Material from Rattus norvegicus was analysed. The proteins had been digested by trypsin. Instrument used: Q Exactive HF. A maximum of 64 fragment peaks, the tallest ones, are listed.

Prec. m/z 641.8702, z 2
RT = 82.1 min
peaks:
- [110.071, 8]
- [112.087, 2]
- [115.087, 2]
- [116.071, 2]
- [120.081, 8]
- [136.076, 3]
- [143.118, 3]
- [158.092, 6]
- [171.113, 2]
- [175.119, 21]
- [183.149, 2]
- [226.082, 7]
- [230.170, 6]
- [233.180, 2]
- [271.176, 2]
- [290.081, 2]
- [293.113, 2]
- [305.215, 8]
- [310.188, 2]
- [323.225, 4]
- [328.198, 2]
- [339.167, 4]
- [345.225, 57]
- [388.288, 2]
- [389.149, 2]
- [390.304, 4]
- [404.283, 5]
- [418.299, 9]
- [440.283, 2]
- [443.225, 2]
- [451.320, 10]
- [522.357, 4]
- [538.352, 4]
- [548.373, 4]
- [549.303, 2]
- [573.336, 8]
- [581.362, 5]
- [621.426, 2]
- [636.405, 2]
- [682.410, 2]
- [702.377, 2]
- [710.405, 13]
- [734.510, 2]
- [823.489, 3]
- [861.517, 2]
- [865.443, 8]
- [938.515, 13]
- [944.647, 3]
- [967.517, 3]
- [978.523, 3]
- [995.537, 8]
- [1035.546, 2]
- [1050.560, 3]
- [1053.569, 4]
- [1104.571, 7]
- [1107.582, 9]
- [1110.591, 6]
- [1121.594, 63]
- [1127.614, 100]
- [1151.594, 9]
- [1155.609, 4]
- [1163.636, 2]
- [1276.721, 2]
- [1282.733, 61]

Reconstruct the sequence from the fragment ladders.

The uncharged mass of the precursor at m/z 641.8702 (2+) is 1281.726 Da.

y-ion ladder, read starting at the C-terminus, from H2O plus a proton (19.018):
y1 175.119: +156.101 = R
y3 345.225: +170.106 = maybe A + V, or G + L/I; order not shown
y5 573.336: +228.111 = maybe D + L/I, or E + V, or M + P; order not shown
y6 702.377: +129.041 = E
y7 865.443: +163.066 = Y
The whole peptide (MH+) lies 417.29 above the last y ion, matching L/I with the terminal +304.21

Here is the b series, read from the N-terminus and starting from a proton (1.007):
b1 418.299: +417.292 = L/I with the terminal +304.21
b2 581.362: +163.063 = Y
b3 710.405: +129.043 = E
b4 823.489: +113.084 = L/I
b5 938.515: +115.026 = D
b6 995.537: +57.022 = G
From the final b ion to the whole peptide (MH+ minus water): 269.19 = maybe L/I + R; order not shown

Between the cleavages of b 995.537 and y 175.119, by the precursor mass: 113.08 = L/I

Match: [+304.2071]-LYELDGLR, calculated mass 1281.725 Da. The steps do not tell L from I, so the letters chosen there are not shown by the ladders.

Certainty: 0.99
Fragment assignments: imm R-NH3 at 112.087 | imm Y at 136.076 | y1-NH3 at 158.092 | y1 at 175.119 | y2-NH3 at 271.176 | intact tag at 305.215 | y3-NH3 at 328.198 | y3 at 345.225 | a1 at 390.304 | b1 at 418.299 | y4-NH3 at 443.225 | y5 at 573.336 | b2 at 581.362 | a3 at 682.410 | y6 at 702.377 | b3 at 710.405 | b4 at 823.489 | y7 at 865.443 | b5 at 938.515 | b6 at 995.537 | precursor at 1282.733